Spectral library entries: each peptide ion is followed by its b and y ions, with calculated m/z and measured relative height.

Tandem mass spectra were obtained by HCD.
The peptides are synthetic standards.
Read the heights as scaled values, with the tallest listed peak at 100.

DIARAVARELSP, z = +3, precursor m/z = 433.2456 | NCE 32
x=116.071, intensity=100, ann=y1
x=203.103, intensity=12, ann=y2
x=229.118, intensity=6, ann=b2
x=427.254, intensity=9, ann=b8^2+
x=456.257, intensity=3, ann=b4
x=491.775, intensity=39, ann=b9^2+
x=499.791, intensity=2, ann=y9^2+
x=527.294, intensity=5, ann=b5
x=535.309, intensity=76, ann=y10^2+
x=548.317, intensity=25, ann=b10^2+
x=591.833, intensity=54, ann=b11^2+
x=601.330, intensity=1, ann=y5
x=626.362, intensity=3, ann=b6
x=672.367, intensity=5, ann=y6
x=697.399, intensity=2, ann=b7
x=842.473, intensity=2, ann=y8

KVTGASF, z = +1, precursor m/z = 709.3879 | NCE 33
x=166.086, intensity=21, ann=y1
x=228.171, intensity=19, ann=b2
x=253.118, intensity=100, ann=y2
x=324.155, intensity=12, ann=y3
x=329.218, intensity=42, ann=b3
x=386.240, intensity=16, ann=b4
x=457.277, intensity=95, ann=b5
x=482.225, intensity=74, ann=y5
x=544.309, intensity=45, ann=b6
x=581.293, intensity=17, ann=y6

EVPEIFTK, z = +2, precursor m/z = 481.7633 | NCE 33
x=147.113, intensity=15, ann=y1
x=229.118, intensity=10, ann=b2
x=248.160, intensity=16, ann=y2
x=367.708, intensity=100, ann=y6^2+
x=395.229, intensity=28, ann=y3
x=508.313, intensity=31, ann=y4
x=637.356, intensity=29, ann=y5
x=734.408, intensity=78, ann=y6

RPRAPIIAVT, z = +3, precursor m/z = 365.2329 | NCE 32
x=120.066, intensity=53, ann=y1
x=205.635, intensity=1, ann=b3^2+
x=219.134, intensity=2, ann=y2
x=241.153, intensity=2, ann=b4^2+
x=254.161, intensity=2, ann=b2
x=289.680, intensity=3, ann=b5^2+
x=346.222, intensity=38, ann=b6^2+
x=402.764, intensity=86, ann=b7^2+
x=438.282, intensity=100, ann=b8^2+
x=487.817, intensity=5, ann=b9^2+
x=691.436, intensity=11, ann=b6
x=804.520, intensity=8, ann=b7
x=875.557, intensity=13, ann=b8

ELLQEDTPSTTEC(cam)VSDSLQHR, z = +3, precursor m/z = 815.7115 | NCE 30
x=175.119, intensity=14, ann=y1
x=243.134, intensity=51, ann=b2
x=312.178, intensity=13, ann=y2
x=320.680, intensity=5, ann=y5^2+
x=356.218, intensity=9, ann=b3
x=421.709, intensity=4, ann=y7^2+
x=440.236, intensity=13, ann=y3
x=484.277, intensity=1, ann=b4
x=551.259, intensity=1, ann=y9^2+
x=553.320, intensity=6, ann=y4
x=613.319, intensity=3, ann=b5
x=615.780, intensity=1, ann=y10^2+
x=640.353, intensity=29, ann=y5
x=666.304, intensity=7, ann=y11^2+
x=716.828, intensity=7, ann=y12^2+
x=755.379, intensity=15, ann=y6
x=760.344, intensity=7, ann=y13^2+
x=808.870, intensity=100, ann=y14^2+
x=829.394, intensity=2, ann=b7
x=842.411, intensity=51, ann=y7
x=859.394, intensity=28, ann=y15^2+
x=916.908, intensity=16, ann=y16^2+
x=941.480, intensity=19, ann=y8
x=981.429, intensity=28, ann=y17^2+
x=1045.458, intensity=7, ann=y18^2+
x=1101.511, intensity=27, ann=y9
x=1230.553, intensity=15, ann=y10
x=1331.601, intensity=13, ann=y11
x=1432.649, intensity=5, ann=y12
x=1519.681, intensity=2, ann=y13
x=1616.733, intensity=8, ann=y14